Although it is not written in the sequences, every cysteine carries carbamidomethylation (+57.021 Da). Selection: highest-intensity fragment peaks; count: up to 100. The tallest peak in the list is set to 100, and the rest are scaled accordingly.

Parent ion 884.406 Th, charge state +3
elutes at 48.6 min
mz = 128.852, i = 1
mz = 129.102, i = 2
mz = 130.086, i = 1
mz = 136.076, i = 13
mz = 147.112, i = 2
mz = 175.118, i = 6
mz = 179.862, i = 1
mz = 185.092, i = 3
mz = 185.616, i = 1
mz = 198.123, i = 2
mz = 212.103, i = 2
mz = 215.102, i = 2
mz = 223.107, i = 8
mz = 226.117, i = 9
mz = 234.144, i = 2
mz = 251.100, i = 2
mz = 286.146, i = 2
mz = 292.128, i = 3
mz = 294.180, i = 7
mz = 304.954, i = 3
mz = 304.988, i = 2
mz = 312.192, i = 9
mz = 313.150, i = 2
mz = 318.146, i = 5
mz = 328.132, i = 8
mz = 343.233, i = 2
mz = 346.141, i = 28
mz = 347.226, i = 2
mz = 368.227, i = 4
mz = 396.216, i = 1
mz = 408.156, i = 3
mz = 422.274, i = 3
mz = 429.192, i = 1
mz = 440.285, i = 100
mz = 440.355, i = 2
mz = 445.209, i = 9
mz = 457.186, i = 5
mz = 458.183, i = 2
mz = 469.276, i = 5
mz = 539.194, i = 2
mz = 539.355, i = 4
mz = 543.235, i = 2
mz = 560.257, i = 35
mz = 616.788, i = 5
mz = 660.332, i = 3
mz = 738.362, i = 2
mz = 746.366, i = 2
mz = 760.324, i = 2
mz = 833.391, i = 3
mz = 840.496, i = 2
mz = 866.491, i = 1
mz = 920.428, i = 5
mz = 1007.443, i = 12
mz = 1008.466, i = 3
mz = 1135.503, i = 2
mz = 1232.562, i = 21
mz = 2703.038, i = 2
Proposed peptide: TTTPNMNPAISYQPQSSSSVPCQR [fairly high, 90%]
Molecular formula: C109H175N33O40S2 | Calculated monoisotopic mass: 2650.2115 Da | Explained intensity: 33% | Bonds covered: 9 of 23 | Observed mass: 2650.196 Da | Order not fixed by the main ion series: T1-N7, P8-Q13, S19-V20, P21-Q23
Fragment assignments:
m/z 136.076: imm Y
m/z 175.118: y(1)
m/z 185.092: b(2)-H2O
m/z 286.146: y(2)-NH3
m/z 313.150: int. TPN
m/z 457.186: int. PNMN
m/z 543.235: y(4)-NH3
m/z 560.257: y(4)
m/z 616.788: y(11)^2
m/z 660.332: int. PAISYQ
m/z 746.366: y(6)
m/z 760.324: b(7)
m/z 833.391: y(7)
m/z 920.428: y(8)
m/z 1007.443: y(9)
m/z 1135.503: y(10)
m/z 1232.562: y(11)

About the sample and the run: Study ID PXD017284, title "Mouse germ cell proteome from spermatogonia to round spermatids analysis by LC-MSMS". The sample was sourced from Mus musculus. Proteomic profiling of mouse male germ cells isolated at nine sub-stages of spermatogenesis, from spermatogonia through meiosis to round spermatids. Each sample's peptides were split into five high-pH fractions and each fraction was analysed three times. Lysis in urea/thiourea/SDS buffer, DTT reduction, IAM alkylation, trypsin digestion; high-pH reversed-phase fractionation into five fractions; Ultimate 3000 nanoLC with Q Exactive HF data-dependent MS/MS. Sample conditions: material: male germ cells; fraction: fraction 4. Proteins were digested with trypsin. Measured on Q Exactive HF (HCD).